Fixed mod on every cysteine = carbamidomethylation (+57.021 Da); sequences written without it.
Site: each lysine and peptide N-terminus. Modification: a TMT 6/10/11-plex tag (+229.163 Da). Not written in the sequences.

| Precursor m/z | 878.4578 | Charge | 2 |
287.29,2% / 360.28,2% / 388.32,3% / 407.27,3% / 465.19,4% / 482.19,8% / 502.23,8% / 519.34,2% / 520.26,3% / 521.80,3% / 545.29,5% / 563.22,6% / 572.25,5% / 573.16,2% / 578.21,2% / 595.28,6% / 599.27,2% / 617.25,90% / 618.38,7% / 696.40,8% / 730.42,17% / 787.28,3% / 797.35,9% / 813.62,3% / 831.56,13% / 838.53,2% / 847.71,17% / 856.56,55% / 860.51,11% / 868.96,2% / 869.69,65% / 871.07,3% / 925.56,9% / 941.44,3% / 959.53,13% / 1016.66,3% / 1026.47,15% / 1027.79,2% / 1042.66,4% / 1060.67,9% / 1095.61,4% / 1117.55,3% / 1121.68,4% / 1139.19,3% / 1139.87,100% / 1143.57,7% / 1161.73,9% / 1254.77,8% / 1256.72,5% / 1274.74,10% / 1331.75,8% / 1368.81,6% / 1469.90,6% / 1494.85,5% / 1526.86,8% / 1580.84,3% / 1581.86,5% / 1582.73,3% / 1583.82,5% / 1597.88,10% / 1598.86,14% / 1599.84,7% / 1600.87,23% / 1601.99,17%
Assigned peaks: 482.19 y4, 595.28 y5, 696.40 y6, 797.35 y7, 925.56 y8, 1026.47 y9, 1139.87 y10, 1254.77 y11, 1368.81 y12, 1469.90 y13, 287.29 b1, 388.32 b2, 502.23 b3, 617.25 b4, 730.42 b5, 831.56 b6, 959.53 b7, 1060.67 b8, 1161.73 b9, 1274.74 b10, 1331.75 b11, 1494.85 b12, 1581.86 b13, 407.27 y3-H2O, 465.19 y4-NH3, 1121.68 y10-H2O, 599.27 b4-H2O, 813.62 b6-H2O, 941.44 b7-H2O, 1042.66 b8-H2O, 1143.57 b9-H2O, 1256.72 b10-H2O, 360.28 a2, 869.69 prec-H2O 2+, 618.38 b4 M+1, 1582.73 b13 M+1
Candidate sequences:
  GTNDLTQTTLGYSR, 99%
Modifications: only the fixed ones; Calculated mass: 1754.9002 Da; Error: +0.5 ppm; Matched intensity: 68%; Cleavages seen: 13 of 13; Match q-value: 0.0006; Source protein: Pyruvate, phosphate dikinase (PPDK, A0SNX6); Residues: 762-775; Species: Paratrimastix pyriformis; Cleavage: one end was not made by the enzyme; Residues the ladder does not order: none

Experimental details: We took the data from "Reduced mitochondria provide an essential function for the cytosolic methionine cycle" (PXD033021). The specimen is from Paratrimastix pyriformis. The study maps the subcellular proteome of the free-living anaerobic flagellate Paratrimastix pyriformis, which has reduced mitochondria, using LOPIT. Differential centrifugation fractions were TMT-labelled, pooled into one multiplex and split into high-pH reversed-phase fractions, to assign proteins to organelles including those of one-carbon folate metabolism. Recorded for this sample: material: cells; tmt channels: differential centrifugation subcellular fractions (LOPIT). Enzyme used for proteolysis: trypsin. Setup: Orbitrap Fusion, CID. Low-resolution MS/MS; allow 0.5 m/z on fragment masses.